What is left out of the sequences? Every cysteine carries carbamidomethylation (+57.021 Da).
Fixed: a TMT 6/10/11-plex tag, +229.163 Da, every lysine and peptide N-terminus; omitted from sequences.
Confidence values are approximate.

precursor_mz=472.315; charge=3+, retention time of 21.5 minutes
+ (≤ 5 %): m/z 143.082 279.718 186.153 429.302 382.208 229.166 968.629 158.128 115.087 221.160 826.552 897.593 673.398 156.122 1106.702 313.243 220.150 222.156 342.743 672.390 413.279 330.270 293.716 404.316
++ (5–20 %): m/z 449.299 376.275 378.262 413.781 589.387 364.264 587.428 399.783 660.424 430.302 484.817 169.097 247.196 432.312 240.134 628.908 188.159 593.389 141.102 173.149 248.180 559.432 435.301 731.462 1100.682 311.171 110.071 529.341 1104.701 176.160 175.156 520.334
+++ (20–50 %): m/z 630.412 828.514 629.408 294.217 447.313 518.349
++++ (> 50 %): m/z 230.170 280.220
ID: KPAAGRK
How sure: 90%
Mods: only the fixed ones | Monoisotopic mass: 1413.9389 Da | Species: Oreochromis niloticus | Neutral mass: 1413.923 Da
Ion assignments: whole tag 230.17, int(PAA) 240.13, b1++ 294.22, b2++ 342.74, y1 376.28, b3++ 378.26, b4++ 413.78, b6++ 520.33, a1 559.43, b1 587.43, y3 589.39, y4 660.42, y5 731.46, b4 826.55, y6 828.51

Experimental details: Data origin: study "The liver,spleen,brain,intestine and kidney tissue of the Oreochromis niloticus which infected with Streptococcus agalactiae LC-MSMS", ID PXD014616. Sample source (organism): Oreochromis niloticus niloticus. Tissue lysis in urea/SDS, reduction, alkylation, trypsin digestion, TMT labelling, pooling, high-pH reversed-phase fractionation, then nanoLC C18 with Q Exactive MS/MS (m/z 350-1300). Recorded for this sample: fraction: 10. Enzymatic digestion was performed using trypsin. The fragmentation method was HCD, and the measurements were made on Q Exactive.